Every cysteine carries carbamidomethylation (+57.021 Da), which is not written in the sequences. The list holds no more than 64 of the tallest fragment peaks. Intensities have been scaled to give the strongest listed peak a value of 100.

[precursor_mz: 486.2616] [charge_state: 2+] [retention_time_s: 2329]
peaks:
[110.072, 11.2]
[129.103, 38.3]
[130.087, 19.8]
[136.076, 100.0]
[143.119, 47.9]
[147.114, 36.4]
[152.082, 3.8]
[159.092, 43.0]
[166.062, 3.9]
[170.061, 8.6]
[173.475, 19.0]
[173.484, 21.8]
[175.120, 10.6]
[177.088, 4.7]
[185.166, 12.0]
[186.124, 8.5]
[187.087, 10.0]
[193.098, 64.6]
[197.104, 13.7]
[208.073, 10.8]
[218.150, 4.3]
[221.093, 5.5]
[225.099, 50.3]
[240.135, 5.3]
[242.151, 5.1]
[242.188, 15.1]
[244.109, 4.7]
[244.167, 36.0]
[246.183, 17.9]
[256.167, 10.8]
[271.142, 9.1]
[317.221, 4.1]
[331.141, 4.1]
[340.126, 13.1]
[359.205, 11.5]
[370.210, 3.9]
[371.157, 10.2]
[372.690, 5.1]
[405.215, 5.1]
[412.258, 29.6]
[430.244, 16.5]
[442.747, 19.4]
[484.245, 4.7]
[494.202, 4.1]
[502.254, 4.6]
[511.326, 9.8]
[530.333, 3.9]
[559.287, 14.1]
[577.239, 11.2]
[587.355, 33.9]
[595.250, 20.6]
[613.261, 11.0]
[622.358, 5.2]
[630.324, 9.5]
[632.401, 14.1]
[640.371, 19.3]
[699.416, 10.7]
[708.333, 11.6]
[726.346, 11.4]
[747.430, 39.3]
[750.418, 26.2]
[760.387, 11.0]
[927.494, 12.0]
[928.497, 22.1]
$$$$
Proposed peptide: SHDATTLVK (prob. 99%)
PTMs: none
Chemical formula: C41H70N12O15
Error: +0.3 ppm
Matched intensity: 31%
Backbone bonds with an ion: 6 of 8
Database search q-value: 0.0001
Precursor neutral mass: 970.509 Da
Stretches of unproven order: A4-T6
Peak labels: y1 147.114 | y2 246.183 | y6 632.401 | y7 747.430 | y8 2+ 442.747 | b2 225.099 | b3 340.126 | b6 613.261 | b7 726.346 | y1-H2O 129.103 | y1-NH3 130.087 | b5-H2O 494.202 | b6-H2O 595.250 | b7-H2O 708.333 | a2 197.104 | Imm-H 110.072
Likely also present: GYYGVNVAK (2+), giving y2 218.150 | b2 221.093 | y3 317.221 | y5 530.333 | y6 587.355 | y7 750.418

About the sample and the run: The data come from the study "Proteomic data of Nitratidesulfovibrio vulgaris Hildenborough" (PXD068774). The sample was sourced from Nitratidesulfovibrio vulgaris str. Hildenborough. Conditions of this sample: strain: Hildenborough DSM 644; material: whole cell pellet; treatment: no sulfamethoxazole; dose: 0 µM; medium: hydrogen, acetate, sulfate; time: day 31, late stationary phase; extract: tryptic digest of crude extract. The proteins underwent trypsin digestion. Precursors were fragmented using HCD; instrument: Orbitrap Fusion.